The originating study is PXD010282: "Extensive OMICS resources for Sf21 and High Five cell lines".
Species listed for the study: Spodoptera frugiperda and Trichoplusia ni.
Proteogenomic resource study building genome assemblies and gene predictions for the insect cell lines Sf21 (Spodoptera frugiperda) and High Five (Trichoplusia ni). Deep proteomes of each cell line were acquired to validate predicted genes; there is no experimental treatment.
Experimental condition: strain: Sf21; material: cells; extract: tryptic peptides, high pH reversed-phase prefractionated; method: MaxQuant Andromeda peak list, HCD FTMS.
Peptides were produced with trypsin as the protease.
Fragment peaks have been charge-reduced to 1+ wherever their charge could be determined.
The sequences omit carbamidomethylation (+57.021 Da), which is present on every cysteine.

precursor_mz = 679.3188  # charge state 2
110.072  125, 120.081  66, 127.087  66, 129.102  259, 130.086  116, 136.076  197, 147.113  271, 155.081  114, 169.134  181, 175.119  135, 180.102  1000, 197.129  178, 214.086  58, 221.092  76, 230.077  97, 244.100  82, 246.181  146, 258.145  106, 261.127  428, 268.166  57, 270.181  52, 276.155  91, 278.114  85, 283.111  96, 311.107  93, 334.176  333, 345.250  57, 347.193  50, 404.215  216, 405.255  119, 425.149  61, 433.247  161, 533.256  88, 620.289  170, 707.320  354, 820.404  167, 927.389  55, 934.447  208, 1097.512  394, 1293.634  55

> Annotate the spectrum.
ion	m/z
y1 +K	147.113
y2 +E	276.155
y3 +A	347.193
y4 +G	404.215
y5 +E	533.256
y6 +S	620.289
y7 +S	707.320
y8 +L	820.404
y9 +N	934.447
y10 +Y	1097.512
b2 +IM(+15.99)	261.127
y1-H2O	129.102
y1-NH3	130.086
y2-H2O	258.145
b2-CH4SO	197.129
int(YN)	278.114
int(M(+15.99)Y-CO)	283.111
int(M(+15.99)Y)	311.107
int(M(+15.99)YN)	425.149
imm Y	136.076

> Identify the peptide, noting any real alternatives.
- IM(+15.99)YNLSSEGAEK [very high]

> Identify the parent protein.
DNA-directed RNA polymerase subunit (LOC118268830, A0A9R0D404, Spodoptera frugiperda), residues 230 to 241 (other genes whose proteins hold it: 1).

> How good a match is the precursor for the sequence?
Expected m/z 679.3188; deviation -0.1 ppm.

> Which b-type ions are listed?
b2.